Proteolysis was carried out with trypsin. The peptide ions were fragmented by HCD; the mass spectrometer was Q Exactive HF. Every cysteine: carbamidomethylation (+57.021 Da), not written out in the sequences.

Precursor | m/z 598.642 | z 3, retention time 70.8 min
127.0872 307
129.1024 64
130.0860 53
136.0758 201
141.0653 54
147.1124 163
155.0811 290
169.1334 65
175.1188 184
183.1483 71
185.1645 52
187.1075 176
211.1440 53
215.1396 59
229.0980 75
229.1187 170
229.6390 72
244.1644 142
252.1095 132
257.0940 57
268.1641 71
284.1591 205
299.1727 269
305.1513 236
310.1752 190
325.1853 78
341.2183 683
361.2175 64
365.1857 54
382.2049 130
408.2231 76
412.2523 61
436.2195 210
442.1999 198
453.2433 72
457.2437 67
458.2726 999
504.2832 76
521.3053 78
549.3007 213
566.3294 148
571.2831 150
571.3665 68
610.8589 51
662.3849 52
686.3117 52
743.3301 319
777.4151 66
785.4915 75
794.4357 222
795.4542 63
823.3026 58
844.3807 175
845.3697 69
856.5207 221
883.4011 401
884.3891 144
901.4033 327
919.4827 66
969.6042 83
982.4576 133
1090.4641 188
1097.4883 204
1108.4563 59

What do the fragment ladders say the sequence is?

Given a precursor m/z of 598.642 and a charge of 3+, the neutral mass equals 1792.904 Da.

The y ions, taken from the C-terminus, build up from water plus a proton (19.018):
y1 147.1124: +128.0946 = K
y2 310.1752: +163.0628 = Y
y3 457.2437: +147.0685 = F
y4 571.2831: +114.0394 = N
y5 686.3117: +115.0286 = D
y6 743.3301: +57.0184 = G
y7 844.3807: +101.0506 = T
y8 901.4033: +57.0226 = G
How far from the last y ion to MH+? 892.51 = an unassigned stretch

The b-ion series, read from the N-terminus, with a start of 1.007 (one proton):
b2 155.0811: +154.0738 = tentatively G + P, order unknown
b3 268.1641: +113.0830 = L/I
b4 382.2049: +114.0408 = N
b5 453.2433: +71.0384 = A
b6 566.3294: +113.0861 = L/I
b8 794.4357: +228.1063 = tentatively D + L/I, or E + V, or M + P, order unknown

Across the two ladders, b 794.4357 to the complement of y 901.4033: 99.08 = V

So far the sequence reads [154.0738]LNAL[228.1063]VGTGDNFYK, with masses in place of the unread parts. L is written for L/I.

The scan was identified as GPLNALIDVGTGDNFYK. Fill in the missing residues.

GP accounts for the 154.0738 gap (calc. 154.074).
ID accounts for the 228.1063 gap (calc. 228.111).
The peptide's calculated mass is 1792.900 Da.

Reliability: almost certain, 99%
Fragment ions: a(2) (127.0872) | y(1)-H2O (129.1024) | y(1)-NH3 (130.0860) | immonium Y (136.0758) | y(1) (147.1124) | b(2) (155.0811) | int(PL-CO) (183.1483) | int(PL) (211.1440) | int(ID) (229.1187) | b(3) (268.1641) | int(LNA) (299.1727) | y(2) (310.1752) | int(PLN) (325.1853) | b(4)-NH3 (365.1857) | b(4) (382.2049) | int(LNAL) (412.2523) | b(5)-NH3 (436.2195) | y(8)-H2O^2 (442.1999) | b(5) (453.2433) | y(3) (457.2437) | b(6)-NH3 (549.3007) | b(6) (566.3294) | y(4) (571.2831) | b(7)-NH3 (662.3849) | y(5) (686.3117) | y(6) (743.3301) | b(8)-NH3 (777.4151) | b(8) (794.4357) | y(7) (844.3807) | y(8)-H2O (883.4011) | y(8) (901.4033) | y(9)-H2O (982.4576) | y(10)-H2O (1097.4883)